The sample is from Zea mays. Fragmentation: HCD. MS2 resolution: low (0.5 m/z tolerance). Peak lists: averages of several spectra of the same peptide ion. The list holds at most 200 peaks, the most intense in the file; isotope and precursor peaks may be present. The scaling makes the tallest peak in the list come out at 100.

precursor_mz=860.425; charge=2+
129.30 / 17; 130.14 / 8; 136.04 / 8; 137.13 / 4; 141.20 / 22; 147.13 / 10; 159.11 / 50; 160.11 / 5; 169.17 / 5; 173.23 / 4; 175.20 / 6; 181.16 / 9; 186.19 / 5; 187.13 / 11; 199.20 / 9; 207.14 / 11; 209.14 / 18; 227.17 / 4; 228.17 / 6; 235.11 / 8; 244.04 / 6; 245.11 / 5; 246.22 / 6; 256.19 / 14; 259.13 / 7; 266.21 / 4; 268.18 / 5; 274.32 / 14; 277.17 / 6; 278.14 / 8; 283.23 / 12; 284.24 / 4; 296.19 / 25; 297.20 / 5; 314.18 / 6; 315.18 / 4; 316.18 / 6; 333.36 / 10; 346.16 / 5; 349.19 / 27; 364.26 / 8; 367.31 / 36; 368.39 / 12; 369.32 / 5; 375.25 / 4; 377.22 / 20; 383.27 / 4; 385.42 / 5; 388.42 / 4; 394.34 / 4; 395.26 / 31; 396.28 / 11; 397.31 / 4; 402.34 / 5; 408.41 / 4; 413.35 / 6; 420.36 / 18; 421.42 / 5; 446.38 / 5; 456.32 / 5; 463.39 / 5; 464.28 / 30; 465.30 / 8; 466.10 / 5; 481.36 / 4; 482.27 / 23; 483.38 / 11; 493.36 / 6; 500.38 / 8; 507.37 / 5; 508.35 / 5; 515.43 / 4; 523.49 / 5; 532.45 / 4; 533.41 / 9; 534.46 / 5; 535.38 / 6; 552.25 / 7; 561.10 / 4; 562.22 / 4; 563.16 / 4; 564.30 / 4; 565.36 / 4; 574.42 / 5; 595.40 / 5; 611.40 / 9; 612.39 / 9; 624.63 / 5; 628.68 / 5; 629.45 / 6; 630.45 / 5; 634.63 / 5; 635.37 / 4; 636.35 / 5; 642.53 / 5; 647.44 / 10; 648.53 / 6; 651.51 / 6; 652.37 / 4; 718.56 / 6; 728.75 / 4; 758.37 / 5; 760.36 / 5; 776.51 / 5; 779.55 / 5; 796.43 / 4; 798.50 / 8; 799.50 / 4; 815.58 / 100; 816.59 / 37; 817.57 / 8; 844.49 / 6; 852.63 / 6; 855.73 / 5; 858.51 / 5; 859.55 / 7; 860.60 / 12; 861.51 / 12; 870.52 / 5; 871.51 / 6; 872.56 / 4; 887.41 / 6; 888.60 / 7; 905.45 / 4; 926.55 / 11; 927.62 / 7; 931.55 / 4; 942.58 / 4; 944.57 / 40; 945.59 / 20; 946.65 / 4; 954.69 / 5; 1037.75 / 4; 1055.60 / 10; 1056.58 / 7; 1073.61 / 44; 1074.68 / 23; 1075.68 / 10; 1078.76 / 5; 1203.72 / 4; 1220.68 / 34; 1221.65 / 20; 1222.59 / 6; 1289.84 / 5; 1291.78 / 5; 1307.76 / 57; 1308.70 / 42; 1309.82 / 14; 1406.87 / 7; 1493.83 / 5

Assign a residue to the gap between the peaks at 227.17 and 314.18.
Delta = 87.01; match: serine (S) (residue mass 87.03).

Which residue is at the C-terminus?
That is lysine (K).

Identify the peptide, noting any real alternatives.
EPSVSFEEPANLSSVK
Probability: 99%
Also possible: none

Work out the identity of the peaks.
ion	m/z
y1	147.13
a2	199.20
b2-H2O	209.14
b2	227.17
y2	246.22
b3-H2O	296.19
b3	314.18
y3	333.36
b4-H2O	395.26
b4-H2O 13C	396.28
y4-H2O	402.34
b4	413.35
y4	420.36
y4 13C	421.42
b5-H2O	482.27
b5	500.38
y5-H2O	515.43
y5	533.41
b6 or y6	647.44
y7	718.56
b7-H2O	758.37
b7	776.51
y8-NH3	798.50
y8-NH3 13C	799.50
y8	815.58
y8 13C	816.59
b8-H2O	887.41
b8	905.45
y9-H2O	926.55
y9	944.57
y9 13C	945.59
b10-H2O or y10-H2O	1055.60
y10	1073.61
y10 13C	1074.68
y11-NH3	1203.72
y11	1220.68
y11 13C	1221.65
y12	1307.76
y12 13C	1308.70
y13	1406.87
y14	1493.83

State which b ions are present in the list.
b2, b3, b4, b5, b7 and b8.

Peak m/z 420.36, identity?
m/z 420.36 is due to y4, that is, the last 4 residues (SSVK), charge 1+.

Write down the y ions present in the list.
y1, y2, y3, y4, y5, y7, y8, y9, y10, y11, y12, y13 and y14.